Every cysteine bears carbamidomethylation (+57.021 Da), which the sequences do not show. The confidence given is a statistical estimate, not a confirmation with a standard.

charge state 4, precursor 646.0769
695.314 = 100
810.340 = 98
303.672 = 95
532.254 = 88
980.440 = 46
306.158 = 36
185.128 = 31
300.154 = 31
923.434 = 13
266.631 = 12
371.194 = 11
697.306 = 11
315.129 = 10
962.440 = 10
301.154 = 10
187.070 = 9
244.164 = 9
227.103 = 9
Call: AIDAAGLDTAKGFLSGLGIDYPEMR 90%
PTMs: none
Formula: C114H181N29O37S
Precursor mass error: -4.2 ppm
Share of listed intensity explained: 80%
Cleavages seen: 9 of 24
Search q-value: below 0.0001
Source protein: Penicillin-binding protein 1a membrane carboxypeptidase (pbp1a, Q8DVL4)
Position in protein: 430-454
Measured neutral mass: 2580.278 Da
Residues the ladder does not order: A1-I2, A5-L17, P22-E23, M24-R25
Interpreted peaks:
695.314 = 100 "y5"
810.340 = 98 "y6"
303.672 = 95 "unknown"
532.254 = 88 "y4"
980.440 = 46 "y8"
306.158 = 36 "y2"
185.128 = 31 "b2"
300.154 = 31 "b3"
923.434 = 13 "y7"
266.631 = 12 "y4(2+)"
371.194 = 11 "b4"
697.306 = 11 "unknown"
315.129 = 10 "internal DAAG"
962.440 = 10 "y8-18"
301.154 = 10 "unknown"
187.070 = 9 "internal DA"
244.164 = 9 "unknown"
227.103 = 9 "internal PE"

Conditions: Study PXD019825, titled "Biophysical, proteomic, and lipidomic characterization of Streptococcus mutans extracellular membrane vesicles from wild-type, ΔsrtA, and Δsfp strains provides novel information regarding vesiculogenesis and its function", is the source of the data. The biological material was derived from Streptococcus mutans serotype C. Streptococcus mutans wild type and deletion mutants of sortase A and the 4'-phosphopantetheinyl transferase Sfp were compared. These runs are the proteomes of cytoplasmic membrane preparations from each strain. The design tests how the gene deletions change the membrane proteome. Sample details: material: cytoplasmic membrane; medium: Terleckyj defined medium; genotype: wild type. Proteins were digested with trypsin. Instrument of acquisition: Q Exactive HF.